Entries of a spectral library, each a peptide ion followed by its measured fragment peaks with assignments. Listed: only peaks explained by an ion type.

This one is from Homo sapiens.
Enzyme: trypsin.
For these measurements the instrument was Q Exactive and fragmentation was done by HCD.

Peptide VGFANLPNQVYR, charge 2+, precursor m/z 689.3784
(101.072; 8) imm Q
(120.082; 40) imm F
(129.103; 9) a2
(136.077; 6) imm Y
(157.100; 4) b2
(175.121; 11) y1
(276.136; 4) internal-GFA
(304.169; 10) b3
(333.161; 5) internal-FAN
(338.186; 6) y2
(340.167; 3) internal-PNQ
(347.211; 4) a4
(375.204; 3) b4
(388.711; 3) y6 2+
(390.184; 4) internal-GFAN
(472.226; 10) b5-NH3
(489.254; 5) b5
(585.306; 4) b6-NH3
(602.343; 5) b6
(662.331; 4) y5-NH3
(679.354; 5) y5
(776.414; 100) y6
(889.500; 15) y7
(1003.542; 24) y8
(1074.584; 14) y9
Est. probability: 99%

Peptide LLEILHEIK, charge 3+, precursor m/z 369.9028
(84.082; 8) imm K-NH3
(86.097; 100) imm L/I
(87.102; 4) imm L/I isotope
(110.073; 6) imm H
(129.104; 6) y1-H2O
(130.089; 6) y1-NH3
(147.115; 8) y1
(199.184; 16) a2
(215.142; 22) internal-LE-CO
(243.137; 10) internal-LE
(267.114; 5) internal-HE
(320.201; 4) y5 2+
(376.744; 4) y6 2+
(380.199; 7) internal-LHE
(432.259; 9) y7-H2O 2+
(497.809; 5) y8 2+
(639.395; 6) y5
(752.471; 7) y6
Est. probability: 98%